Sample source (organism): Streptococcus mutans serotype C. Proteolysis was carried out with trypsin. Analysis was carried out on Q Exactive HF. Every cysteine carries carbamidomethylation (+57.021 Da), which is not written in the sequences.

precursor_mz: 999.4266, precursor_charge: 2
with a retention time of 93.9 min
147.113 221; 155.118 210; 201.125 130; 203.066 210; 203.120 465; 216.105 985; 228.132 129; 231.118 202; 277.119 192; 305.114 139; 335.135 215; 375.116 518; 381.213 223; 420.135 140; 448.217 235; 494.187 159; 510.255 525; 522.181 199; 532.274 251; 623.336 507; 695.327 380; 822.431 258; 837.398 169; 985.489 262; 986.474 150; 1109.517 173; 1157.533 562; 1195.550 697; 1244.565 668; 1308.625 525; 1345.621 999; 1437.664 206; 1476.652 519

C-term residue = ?
That is lysine (K).

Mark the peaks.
[(147.11, "y1"), (381.21, "y3"), (510.26, "y4"), (623.34, "y5"), (822.43, "y7"), (985.49, "y8"), (1157.53, "y10"), (1244.57, "y11"), (1345.62, "y12"), (1476.65, "y13"), (203.07, "b2"), (375.12, "b4"), (522.18, "b5"), (494.19, "a5")]

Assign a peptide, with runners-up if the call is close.
DSDGFMTSGDYAQIESFK (99%)
Probable second peptide in the scan: IGYNLELSGDVAAYGQAEK/2 at m/z 999.49, with b4 448.22, y5 532.27, y6 695.33, y12 1195.55